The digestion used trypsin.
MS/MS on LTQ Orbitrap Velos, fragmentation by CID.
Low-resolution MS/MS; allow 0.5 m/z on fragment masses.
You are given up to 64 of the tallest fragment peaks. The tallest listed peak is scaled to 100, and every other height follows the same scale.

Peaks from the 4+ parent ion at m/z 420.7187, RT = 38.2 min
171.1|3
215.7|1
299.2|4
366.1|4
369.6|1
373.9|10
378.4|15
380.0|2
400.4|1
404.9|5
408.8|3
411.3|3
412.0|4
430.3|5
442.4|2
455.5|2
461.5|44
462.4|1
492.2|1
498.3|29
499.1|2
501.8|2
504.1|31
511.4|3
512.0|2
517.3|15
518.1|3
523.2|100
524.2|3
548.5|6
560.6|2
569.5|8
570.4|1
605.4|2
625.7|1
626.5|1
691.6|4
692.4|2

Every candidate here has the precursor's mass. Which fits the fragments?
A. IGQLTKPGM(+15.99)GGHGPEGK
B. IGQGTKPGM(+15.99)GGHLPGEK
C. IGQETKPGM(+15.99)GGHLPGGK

B - IGQGTKPGM(+15.99)GGHLPGEK. b and y ions with a match: 12 for A, 17 for B and 9 for C.

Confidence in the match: probable, 95%
Ions assigned: y_4 = 430.3, y_11++ = 548.5, y_14++ = 691.6, y_14+++ = 461.5, y_15+++ = 504.1, y_16+++ = 523.2, b_2 = 171.1, b_3 = 299.2, b_12++ = 569.5, b_12-H2O+++ = 373.9, y_15-H2O+++ or y_15-NH3+++ = 498.3, y_16-H2O+++ or y_16-NH3+++ = 517.3